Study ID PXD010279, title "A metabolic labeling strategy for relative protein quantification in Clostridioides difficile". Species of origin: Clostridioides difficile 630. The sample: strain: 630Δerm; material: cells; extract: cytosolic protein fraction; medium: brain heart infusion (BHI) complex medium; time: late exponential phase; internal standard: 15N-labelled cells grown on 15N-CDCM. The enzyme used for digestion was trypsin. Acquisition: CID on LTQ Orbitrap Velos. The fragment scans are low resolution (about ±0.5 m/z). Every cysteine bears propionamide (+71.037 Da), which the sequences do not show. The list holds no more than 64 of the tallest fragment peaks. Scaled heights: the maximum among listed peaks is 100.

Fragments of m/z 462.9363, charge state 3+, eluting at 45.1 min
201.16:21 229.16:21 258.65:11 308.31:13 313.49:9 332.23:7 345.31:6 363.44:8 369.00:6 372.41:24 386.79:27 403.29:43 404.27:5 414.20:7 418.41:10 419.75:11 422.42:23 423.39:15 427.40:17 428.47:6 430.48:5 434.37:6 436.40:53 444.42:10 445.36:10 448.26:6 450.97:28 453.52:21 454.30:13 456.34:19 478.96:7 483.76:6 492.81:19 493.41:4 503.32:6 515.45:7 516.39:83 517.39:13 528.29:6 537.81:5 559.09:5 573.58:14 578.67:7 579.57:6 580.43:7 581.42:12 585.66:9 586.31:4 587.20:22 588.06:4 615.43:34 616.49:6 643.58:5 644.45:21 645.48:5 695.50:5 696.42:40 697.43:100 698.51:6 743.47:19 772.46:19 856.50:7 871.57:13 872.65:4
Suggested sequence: KALTTEQVLANAK
Assignment confidence: very strong, 99%
Other candidates: nothing close
Modifications: none
Elemental formula: C60H107N17O20
Backbone bonds with an ion: 7 of 12
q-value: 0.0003
Source protein: Tyrosine--tRNA ligase (tyrS, Q18C40)
Taxon: Clostridioides difficile
Neutral mass: 1385.787 Da
Residues whose order the peaks leave open: K1-L3, N11-K13
What each peak is:
201.16 21 y_2-NH3
229.16 21 unknown
258.65 11 unknown
308.31 13 y_6++
313.49 9 unknown
332.23 7 y_3
345.31 6 unknown
363.44 8 unknown
369.00 6 unknown
372.41 24 y_7++
386.79 27 b_7++
403.29 43 y_4
404.27 5 y_4 M+1
414.20 7 unknown
418.41 10 unknown
419.75 11 unknown
422.42 23 unknown
423.39 15 unknown
427.40 17 b_8-H2O++
428.47 6 unknown
430.48 5 unknown
434.37 6 unknown
436.40 53 b_8++
444.42 10 unknown
445.36 10 unknown
448.26 6 unknown
450.97 28 unknown
453.52 21 unknown
454.30 13 unknown
456.34 19 unknown
478.96 7 unknown
483.76 6 unknown
492.81 19 b_9++
493.41 4 unknown
503.32 6 unknown
515.45 7 b_5
516.39 83 y_5
517.39 13 y_5 M+1
528.29 6 unknown
537.81 5 y_10++
559.09 5 unknown
573.58 14 unknown
578.67 7 unknown
579.57 6 unknown
580.43 7 unknown
581.42 12 unknown
585.66 9 b_11++ or y_11-H2O++
586.31 4 unknown
587.20 22 unknown
588.06 4 unknown
615.43 34 y_6
616.49 6 y_6 M+1
643.58 5 unknown
644.45 21 b_6
645.48 5 b_6 M+1
695.50 5 unknown
696.42 40 unknown
697.43 100 unknown
698.51 6 unknown
743.47 19 y_7
772.46 19 b_7
856.50 7 unknown
871.57 13 b_8
872.65 4 unknown